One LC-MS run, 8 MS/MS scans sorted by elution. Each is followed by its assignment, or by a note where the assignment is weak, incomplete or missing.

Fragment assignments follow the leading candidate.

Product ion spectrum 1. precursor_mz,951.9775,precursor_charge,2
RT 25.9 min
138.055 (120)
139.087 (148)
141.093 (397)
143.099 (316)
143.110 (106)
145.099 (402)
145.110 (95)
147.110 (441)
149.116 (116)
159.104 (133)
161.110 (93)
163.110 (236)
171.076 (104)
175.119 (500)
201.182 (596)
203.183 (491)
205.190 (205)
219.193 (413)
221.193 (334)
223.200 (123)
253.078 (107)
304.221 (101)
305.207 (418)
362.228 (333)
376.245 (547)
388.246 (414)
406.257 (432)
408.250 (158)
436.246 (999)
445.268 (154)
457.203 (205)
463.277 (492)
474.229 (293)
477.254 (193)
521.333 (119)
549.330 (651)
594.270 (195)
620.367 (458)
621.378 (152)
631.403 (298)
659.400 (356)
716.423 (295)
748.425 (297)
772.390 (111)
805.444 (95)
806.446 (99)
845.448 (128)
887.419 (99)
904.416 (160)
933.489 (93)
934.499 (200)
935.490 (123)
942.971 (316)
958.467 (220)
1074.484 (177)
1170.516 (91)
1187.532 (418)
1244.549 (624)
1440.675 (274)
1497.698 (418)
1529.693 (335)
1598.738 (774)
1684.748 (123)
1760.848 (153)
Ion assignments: y1 +R (175.119); y4 +P[Oxidation]GE (474.229); y8 (904.416); y10 +P[Oxidation]G (1074.484); y11 +P[Oxidation] (1187.532); y11++ (594.270); y12 +G (1244.549); y14 +PV (1440.675); y15 +G (1497.698); b1 +[iTRAQ8plex]-T (406.257); b2 +G (463.277); b4 +PV (659.400); b5 +G (716.423); y4-NH3 (457.203); y11-NH3 (1170.516); b2-H2O (445.268); a4 (631.403); precursor-H2O++ (942.971)
Leading candidate: [iTRAQ8plex]-TGPVGP[Oxidation]P[Oxidation]GP[Oxidation]P[Oxidation]GFP[Oxidation]GER
Chance of being right: 0.75
Not ruled out: none of these - 0.25
Precursor neutral mass: 1901.940 Da

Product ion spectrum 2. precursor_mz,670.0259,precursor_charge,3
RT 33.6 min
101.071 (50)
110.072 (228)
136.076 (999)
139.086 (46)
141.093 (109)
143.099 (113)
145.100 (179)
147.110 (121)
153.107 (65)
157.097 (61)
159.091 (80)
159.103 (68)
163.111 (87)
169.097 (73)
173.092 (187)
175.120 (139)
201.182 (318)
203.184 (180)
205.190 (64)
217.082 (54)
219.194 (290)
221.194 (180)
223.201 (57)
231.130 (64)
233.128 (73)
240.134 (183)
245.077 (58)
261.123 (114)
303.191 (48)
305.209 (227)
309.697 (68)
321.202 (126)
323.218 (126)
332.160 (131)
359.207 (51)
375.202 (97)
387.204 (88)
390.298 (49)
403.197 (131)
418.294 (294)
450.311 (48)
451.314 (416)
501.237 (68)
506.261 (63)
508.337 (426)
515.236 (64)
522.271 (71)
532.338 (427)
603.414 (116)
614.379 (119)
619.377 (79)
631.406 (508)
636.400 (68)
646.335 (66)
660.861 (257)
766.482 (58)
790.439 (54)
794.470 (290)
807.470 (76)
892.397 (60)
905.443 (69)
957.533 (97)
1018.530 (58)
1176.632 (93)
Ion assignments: y1 +K[iTRAQ8plex] (451.314); y2 +G (508.337); y3 +Q (636.400); y5 +GN (807.470); b1 +[iTRAQ8plex]-I (418.294); b2 +N (532.338); b3 +V (631.406); b4 +Y (794.470); b5 +Y (957.533); y3-NH3 (619.377); y5-NH3 (790.439); b3-NH3 (614.379); a1 (390.298); a3 (603.414); internal N[Deamidated]E-CO (217.082); internal N[Deamidated]E (245.077); Imm-Q (101.071); Imm-Y (136.076)
Leading candidate: [iTRAQ8plex]-INVYYN[Deamidated]EGNQGK[iTRAQ8plex]
Chance of being right: 0.50
Not ruled out: [iTRAQ8plex]-INVYYNEGNQGK[iTRAQ8plex] with an M+1 precursor - 0.40
Deamidation and a 13C precursor both add about 1 Da.
Precursor neutral mass: 2007.056 Da

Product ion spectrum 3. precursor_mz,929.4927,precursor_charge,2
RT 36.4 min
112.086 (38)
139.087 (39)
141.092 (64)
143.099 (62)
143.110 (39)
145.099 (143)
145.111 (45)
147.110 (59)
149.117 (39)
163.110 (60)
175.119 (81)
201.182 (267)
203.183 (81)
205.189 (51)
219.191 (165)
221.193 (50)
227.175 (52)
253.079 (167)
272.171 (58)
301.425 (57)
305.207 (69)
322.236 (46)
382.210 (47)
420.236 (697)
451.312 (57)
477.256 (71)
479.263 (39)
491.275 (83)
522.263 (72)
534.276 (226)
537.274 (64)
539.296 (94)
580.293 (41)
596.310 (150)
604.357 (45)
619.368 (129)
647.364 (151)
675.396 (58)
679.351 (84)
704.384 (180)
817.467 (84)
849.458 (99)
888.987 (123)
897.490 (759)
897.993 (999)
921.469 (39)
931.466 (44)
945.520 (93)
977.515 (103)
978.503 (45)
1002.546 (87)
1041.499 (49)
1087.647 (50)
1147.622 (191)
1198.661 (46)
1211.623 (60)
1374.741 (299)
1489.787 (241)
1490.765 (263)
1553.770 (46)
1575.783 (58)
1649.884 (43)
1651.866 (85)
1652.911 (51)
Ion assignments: y1 +R (175.119); y2 +P (272.171); y5 +PP[Oxidation]G (539.296); y6 +G (596.310); y10 (1041.499); y12 +GI (1211.623); b1 +[iTRAQ8plex]-D (420.236); b2 +G (477.256); b3 +G (534.276); b4 +I (647.364); b5 +G (704.384); b6 +I (817.467); b7 +Q (945.520); b8 +G (1002.546); y5-NH3 (522.263); y7-CH4SO (679.351); y9-CH4SO (849.458); y10-CH4SO (977.515); y12-CH4SO (1147.622); y15-CH4SO (1374.741); b10-CH4SO (1198.661); a4 (619.368); precursor-CH4SO++ (897.490); Imm-R-NH3 (112.086); precursor-CH4SO++ isotope (897.993)
Leading candidate: [iTRAQ8plex]-DGGIGIQGIM[Oxidation]GPP[Oxidation]GPR
Chance of being right: 0.70
Not ruled out: none of these - 0.30
Precursor neutral mass: 1856.971 Da

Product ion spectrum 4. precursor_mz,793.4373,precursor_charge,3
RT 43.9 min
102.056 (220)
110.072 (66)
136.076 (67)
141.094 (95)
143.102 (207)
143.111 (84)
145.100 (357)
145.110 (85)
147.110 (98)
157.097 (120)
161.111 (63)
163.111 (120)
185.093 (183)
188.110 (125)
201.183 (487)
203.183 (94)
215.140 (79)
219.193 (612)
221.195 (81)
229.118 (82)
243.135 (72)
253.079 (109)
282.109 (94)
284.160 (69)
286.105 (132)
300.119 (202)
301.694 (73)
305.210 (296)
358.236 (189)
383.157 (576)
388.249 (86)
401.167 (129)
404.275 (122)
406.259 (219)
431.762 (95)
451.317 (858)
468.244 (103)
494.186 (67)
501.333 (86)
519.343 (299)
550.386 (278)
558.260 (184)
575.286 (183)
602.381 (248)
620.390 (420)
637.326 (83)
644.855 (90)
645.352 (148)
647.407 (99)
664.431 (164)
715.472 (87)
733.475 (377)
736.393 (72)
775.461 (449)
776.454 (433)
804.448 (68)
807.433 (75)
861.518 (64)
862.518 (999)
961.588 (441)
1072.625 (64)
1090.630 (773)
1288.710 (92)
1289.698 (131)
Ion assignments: y1 +K[iTRAQ8plex] (451.317); y2 +V (550.386); y3 +N (664.431); y4 +E[Dehydrated] (775.461); y9 (1288.710); y9++ (644.855); b1 +[iTRAQ8plex]-T (406.259); b2 +I (519.343); b3 +T (620.390); b4 +L (733.475); b5 +E (862.518); b6 +V (961.588); b7 +E (1090.630); y3-NH3 (647.407); b2-H2O (501.333); b3-H2O (602.381); b4-H2O (715.472); b7-H2O (1072.625); internal PS-CO (157.097); internal PS (185.093); internal IT (215.140); internal EV (229.118); internal LE (243.135); internal PSD-H2O (282.109); internal PSD (300.119); internal PSDT (401.167); Imm-E (102.056); cleaved tag (305.210)
Leading candidate: [iTRAQ8plex]-TITLEVEPSDTIE[Dehydrated]NVK[iTRAQ8plex]
Chance of being right: 0.65
Not ruled out: [iTRAQ8plex]-TITLEVEPS[Dehydrated]DTIENVK[iTRAQ8plex] - 0.10; [iTRAQ8plex]-TITLEVEPSDT[Dehydrated]IENVK[iTRAQ8plex] - 0.05; [iTRAQ8plex]-TITLEVEPSD[Dehydrated]TIENVK[iTRAQ8plex] - 0.05
These differ only in where the modification sits.
Precursor neutral mass: 2377.290 Da

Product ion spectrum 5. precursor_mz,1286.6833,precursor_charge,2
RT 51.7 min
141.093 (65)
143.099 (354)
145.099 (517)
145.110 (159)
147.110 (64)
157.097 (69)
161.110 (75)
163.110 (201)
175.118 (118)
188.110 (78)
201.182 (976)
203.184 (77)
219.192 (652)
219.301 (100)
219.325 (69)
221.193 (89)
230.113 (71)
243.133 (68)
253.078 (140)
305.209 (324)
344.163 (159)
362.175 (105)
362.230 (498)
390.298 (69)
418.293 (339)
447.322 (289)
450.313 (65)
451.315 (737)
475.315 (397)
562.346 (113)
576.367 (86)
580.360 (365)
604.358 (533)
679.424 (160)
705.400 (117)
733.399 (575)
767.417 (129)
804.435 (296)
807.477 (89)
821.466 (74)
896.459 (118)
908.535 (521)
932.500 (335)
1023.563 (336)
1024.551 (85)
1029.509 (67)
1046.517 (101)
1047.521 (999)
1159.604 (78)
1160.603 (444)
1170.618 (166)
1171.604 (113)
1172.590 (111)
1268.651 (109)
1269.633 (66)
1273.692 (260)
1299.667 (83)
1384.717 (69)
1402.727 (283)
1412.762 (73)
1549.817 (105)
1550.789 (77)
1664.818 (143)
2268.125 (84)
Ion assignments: y1 +K[iTRAQ8plex] (451.315); y2 +E (580.360); y3 +V (679.424); y4 +Q (807.477); y5 +T (908.535); y6 +N[Deamidated] (1023.563); y7 +F (1170.618); y8 +E (1299.667); y9 +L (1412.762); b1 +[iTRAQ8plex]-G (362.230); b2 +L (475.315); b3 +E (604.358); b4 +E (733.399); b5 +A (804.435); b6 +Q (932.500); b7 +D (1047.521); b8 +I (1160.603); b9 +L (1273.692); b10 +E (1402.727); b11 +F (1549.817); b12 +N[Deamidated] (1664.818); y2-H2O (562.346); b7-H2O (1029.509); b10-H2O (1384.717); a2 (447.322); a3 (576.367); a4 (705.400); internal TQ (230.113); internal LE (243.133); cleaved tag (305.209)
Leading candidate: [iTRAQ8plex]-GLEEAQDILEFN[Deamidated]TQVEK[iTRAQ8plex]
Chance of being right: 0.99
Modified residues: an iTRAQ 8-plex tag on the N-terminus, deamidation on N12 and an iTRAQ 8-plex tag on K17
Monoisotopic mass: 2571.3529 Da
Error: -0.3 ppm
Precursor neutral mass: 2571.352 Da

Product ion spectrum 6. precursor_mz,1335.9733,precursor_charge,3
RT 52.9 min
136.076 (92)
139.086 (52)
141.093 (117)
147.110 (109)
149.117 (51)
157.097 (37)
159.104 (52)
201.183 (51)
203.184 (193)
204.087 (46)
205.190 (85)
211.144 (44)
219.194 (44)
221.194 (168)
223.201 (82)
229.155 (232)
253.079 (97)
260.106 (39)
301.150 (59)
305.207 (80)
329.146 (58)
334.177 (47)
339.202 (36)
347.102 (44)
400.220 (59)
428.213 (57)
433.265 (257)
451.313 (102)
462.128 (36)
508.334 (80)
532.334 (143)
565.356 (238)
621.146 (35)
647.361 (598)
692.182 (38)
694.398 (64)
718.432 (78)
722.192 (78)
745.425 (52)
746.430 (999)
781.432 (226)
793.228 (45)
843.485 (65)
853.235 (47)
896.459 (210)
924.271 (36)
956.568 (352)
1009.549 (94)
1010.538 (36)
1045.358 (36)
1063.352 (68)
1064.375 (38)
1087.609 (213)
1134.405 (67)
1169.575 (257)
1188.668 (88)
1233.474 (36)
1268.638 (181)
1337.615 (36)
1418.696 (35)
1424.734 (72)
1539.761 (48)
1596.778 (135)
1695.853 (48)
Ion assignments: y1 +K[iTRAQ8plex] (451.313); y2 +G (508.334); y3 +G (565.356); y4 +E (694.398); y5 +S (781.432); y6 +D (896.459); y7 +I (1009.549); y8 +C[Carbamidomethyl] (1169.575); y9 +V (1268.638); y11 +GV (1424.734); y12 +N[Deamidated] (1539.761); y13 +G (1596.778); y14 +V (1695.853); b1 +[iTRAQ8plex]-Q (433.265); b2 +V (532.334); b3 +D (647.361); b4 +V (746.430); b5 +P (843.485); b6 +I (956.568); b7 +M (1087.609); b8 +T (1188.668); b10 +N[Deamidated]D (1418.696); a4 (718.432); internal VG (157.097); internal PI (211.144); internal VC[Carbamidomethyl] (260.106); internal VGN[Deamidated]G (329.146); internal AVY (334.177); Imm-Y (136.076)
Leading candidate: [iTRAQ8plex]-QVDVPIMTN[Deamidated]DDC[Carbamidomethyl]NAVYGIVGN[Deamidated]GVVC[Carbamidomethyl]IDSEGGK[iTRAQ8plex]
Chance of being right: 0.60
Not ruled out: [iTRAQ8plex]-QVDVPIMTNDDC[Carbamidomethyl]N[Deamidated]AVYGIVGN[Deamidated]GVVC[Carbamidomethyl]IDSEGGK[iTRAQ8plex] - 0.20; [iTRAQ8plex]-QVDVPIMTNDDC[Carbamidomethyl]NAVYGIVGN[Deamidated]GVVC[Carbamidomethyl]IDSEGGK[iTRAQ8plex] with an M+1 precursor - 0.15
Precursor neutral mass: 4004.898 Da

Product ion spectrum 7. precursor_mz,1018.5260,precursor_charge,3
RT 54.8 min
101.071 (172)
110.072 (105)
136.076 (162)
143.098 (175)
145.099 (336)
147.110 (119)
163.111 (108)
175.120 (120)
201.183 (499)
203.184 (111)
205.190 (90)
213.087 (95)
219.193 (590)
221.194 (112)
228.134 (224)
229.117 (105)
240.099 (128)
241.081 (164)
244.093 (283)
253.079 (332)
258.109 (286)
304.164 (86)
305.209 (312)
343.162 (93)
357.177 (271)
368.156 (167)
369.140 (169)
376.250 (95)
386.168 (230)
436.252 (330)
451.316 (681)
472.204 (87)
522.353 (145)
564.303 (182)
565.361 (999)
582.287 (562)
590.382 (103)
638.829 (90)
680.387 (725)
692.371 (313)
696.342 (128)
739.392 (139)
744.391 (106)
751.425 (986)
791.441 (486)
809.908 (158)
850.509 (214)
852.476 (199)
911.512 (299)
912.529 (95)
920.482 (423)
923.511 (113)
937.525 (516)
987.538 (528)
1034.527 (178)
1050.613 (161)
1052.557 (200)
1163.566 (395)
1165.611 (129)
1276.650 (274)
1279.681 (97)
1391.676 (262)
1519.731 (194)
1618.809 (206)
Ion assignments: y1 +K[iTRAQ8plex] (451.316); y2 +N (565.361); y3 +N[Deamidated] (680.387); y4 +A (751.425); y6 +SV (937.525); y7 +L (1050.613); b1 +[iTRAQ8plex]-M (436.252); b3 +QQ (692.371); b4 +V (791.441); b5 +E (920.482); b6 +N (1034.527); b7 +E (1163.566); b8 +L (1276.650); b9 +D (1391.676); b10 +Q (1519.731); b11 +V (1618.809); internal QV (228.134); internal VE (229.117); internal QE-H2O (240.099); internal EN (244.093); internal QE (258.109); internal VEN (343.162); internal QVE (357.177); internal QEQ-H2O (368.156); internal QEQ (386.168); internal VENE (472.204); Imm-Q (101.071)
Leading candidate: [iTRAQ8plex]-MQQVENELDQVQEQLSVAN[Deamidated]NK[iTRAQ8plex]
Chance of being right: 0.98
Modified residues: an iTRAQ 8-plex tag on the N-terminus, deamidation on N19 and an iTRAQ 8-plex tag on K21
Monoisotopic mass: 3052.5597 Da
Error: -1.1 ppm
Precursor neutral mass: 3052.556 Da

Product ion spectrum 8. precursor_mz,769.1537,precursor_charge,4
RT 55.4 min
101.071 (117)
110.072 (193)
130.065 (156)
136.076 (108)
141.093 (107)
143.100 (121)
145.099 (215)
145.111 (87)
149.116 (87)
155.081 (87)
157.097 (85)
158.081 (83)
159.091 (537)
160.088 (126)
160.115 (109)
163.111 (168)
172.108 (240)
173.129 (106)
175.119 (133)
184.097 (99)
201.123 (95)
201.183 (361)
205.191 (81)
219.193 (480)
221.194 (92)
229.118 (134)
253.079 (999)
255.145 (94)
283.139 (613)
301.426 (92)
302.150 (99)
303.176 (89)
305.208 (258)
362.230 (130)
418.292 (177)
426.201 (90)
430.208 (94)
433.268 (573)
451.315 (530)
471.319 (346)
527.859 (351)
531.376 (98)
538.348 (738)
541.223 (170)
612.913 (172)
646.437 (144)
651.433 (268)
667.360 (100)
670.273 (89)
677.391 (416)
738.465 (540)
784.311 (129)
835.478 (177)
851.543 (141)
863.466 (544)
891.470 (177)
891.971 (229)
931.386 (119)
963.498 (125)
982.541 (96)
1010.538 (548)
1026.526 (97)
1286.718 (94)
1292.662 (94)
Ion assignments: y1 +K[iTRAQ8plex] (451.315); y2 +S (538.348); y3 +L (651.433); y4 +S (738.465); y5 +L (851.543); y14++ (891.470); b1 +[iTRAQ8plex]-G (362.230); b2 +A (433.268); b4 +PF (677.391); b5 +W (863.466); b6 +F (1010.538); b9 +PGQ (1292.662); a5 (835.478); a6 (982.541); internal PGQ (283.139); internal FPG (302.150); internal FPGQ (430.208); internal PN[Deamidated]GGVD (541.223); Imm-Q (101.071); Imm-W (159.091); cleaved tag (305.208); y14++ isotope (891.971)
Leading candidate: [iTRAQ8plex]-GAPFWFPGQPN[Deamidated]GGVDENFLSLSK[iTRAQ8plex]
Chance of being right: 0.65
Not ruled out: [iTRAQ8plex]-GAPFWFPGQPNGGVDENFLSLSK[iTRAQ8plex] with an M+1 precursor - 0.15; [iTRAQ8plex]-GAPFWFPGQPNGGVDEN[Deamidated]FLSLSK[iTRAQ8plex] - 0.10
Deamidation and a 13C precursor both add about 1 Da.
Precursor neutral mass: 3072.586 Da

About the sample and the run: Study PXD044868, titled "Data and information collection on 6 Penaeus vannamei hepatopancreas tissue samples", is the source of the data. The biological material was derived from Penaeus vannamei. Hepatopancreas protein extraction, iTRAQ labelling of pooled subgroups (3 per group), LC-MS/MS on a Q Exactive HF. Conditions of this sample: material: hepatopancreas; treatment: white spot syndrome virus infection; time: 12 h post infection. enzyme=trypsin. MS instrument: Q Exactive HF.